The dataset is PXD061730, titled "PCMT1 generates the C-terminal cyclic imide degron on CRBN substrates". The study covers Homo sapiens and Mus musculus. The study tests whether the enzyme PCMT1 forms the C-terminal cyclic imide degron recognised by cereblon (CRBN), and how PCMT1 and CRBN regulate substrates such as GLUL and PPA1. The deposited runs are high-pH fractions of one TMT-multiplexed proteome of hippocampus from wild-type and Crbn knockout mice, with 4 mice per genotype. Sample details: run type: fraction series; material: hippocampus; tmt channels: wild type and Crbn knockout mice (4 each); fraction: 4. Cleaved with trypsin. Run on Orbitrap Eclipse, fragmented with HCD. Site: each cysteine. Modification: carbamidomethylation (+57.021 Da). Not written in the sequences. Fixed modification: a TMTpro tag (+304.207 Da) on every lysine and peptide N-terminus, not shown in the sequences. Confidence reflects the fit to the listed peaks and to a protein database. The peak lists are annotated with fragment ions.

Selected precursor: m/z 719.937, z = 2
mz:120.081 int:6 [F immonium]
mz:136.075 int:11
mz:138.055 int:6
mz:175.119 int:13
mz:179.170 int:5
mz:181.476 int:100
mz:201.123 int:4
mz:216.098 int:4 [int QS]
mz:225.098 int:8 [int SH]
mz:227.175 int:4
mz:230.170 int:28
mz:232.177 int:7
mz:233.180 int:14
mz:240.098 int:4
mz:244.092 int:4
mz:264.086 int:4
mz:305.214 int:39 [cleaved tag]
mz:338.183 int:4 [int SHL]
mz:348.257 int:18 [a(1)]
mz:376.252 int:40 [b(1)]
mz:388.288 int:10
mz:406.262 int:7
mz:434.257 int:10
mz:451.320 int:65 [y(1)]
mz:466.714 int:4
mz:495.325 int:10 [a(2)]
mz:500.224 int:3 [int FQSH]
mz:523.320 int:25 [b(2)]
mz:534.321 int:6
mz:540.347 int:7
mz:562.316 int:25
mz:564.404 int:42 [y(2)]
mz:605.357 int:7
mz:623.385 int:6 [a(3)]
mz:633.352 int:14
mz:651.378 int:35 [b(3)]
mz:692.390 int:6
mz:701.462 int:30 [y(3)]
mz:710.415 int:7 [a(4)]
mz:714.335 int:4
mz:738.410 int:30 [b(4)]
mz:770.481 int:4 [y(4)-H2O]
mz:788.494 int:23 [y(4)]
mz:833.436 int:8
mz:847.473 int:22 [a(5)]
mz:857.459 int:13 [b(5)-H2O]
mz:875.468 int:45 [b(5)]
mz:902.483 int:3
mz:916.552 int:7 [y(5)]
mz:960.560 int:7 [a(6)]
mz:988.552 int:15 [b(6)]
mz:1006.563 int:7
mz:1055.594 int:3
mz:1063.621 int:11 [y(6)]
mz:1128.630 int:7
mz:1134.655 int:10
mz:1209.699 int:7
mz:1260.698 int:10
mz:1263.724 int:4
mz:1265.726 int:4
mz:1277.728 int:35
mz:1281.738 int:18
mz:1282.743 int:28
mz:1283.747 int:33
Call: AFQSHLK (prob. 99%)
PTMs: only the fixed ones; Theoretical neutral mass: 1437.8589 Da; Backbone bonds with an ion: 6 of 6; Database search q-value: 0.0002; Precursor neutral mass: 1437.859 Da; Residues the ladder does not order: none